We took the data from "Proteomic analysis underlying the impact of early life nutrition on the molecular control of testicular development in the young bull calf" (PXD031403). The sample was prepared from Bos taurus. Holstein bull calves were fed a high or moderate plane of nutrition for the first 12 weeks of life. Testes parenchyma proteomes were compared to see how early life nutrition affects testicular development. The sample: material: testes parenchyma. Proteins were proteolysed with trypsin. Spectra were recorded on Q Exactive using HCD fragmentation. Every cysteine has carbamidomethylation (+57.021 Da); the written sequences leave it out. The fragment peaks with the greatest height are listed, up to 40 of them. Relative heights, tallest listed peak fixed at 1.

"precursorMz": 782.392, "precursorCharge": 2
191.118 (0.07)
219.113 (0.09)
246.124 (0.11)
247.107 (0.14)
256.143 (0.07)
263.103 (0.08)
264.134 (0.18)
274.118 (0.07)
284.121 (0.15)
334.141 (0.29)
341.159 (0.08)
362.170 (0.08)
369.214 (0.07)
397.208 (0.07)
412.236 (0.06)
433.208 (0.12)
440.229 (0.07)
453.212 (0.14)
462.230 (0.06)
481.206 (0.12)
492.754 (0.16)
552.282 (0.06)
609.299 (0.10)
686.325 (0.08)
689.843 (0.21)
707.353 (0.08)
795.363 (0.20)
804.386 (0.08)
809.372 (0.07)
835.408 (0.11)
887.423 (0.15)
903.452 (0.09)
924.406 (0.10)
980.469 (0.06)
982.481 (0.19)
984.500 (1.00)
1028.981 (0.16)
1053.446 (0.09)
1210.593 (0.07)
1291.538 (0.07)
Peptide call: AFDFVPPEAVSEQK (highly likely)
PTMs: none
Share of listed intensity explained: 38%
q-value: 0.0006
Source protein: PGM2 protein (PGM2, A6QQ11)
Residues: 284-297
Measured neutral mass: 1562.769 Da
Residues whose order the peaks leave open: A1-F2, P6-K14
Ion assignments:
191.118,a2
219.113,b2
334.141,b3
362.170,internal DFV
397.208,internal PEAV
453.212,a4
481.206,b4
492.754,y9^2
984.500,y9
Likely also present: AFVHWYVGEGM(ox)EEGEFSEAR, charge 3, m/z 782.68; its peaks: y4 462.230, y5 609.299, y7 795.363, b6 804.386, b7 903.452, y8 924.406, y9 1053.446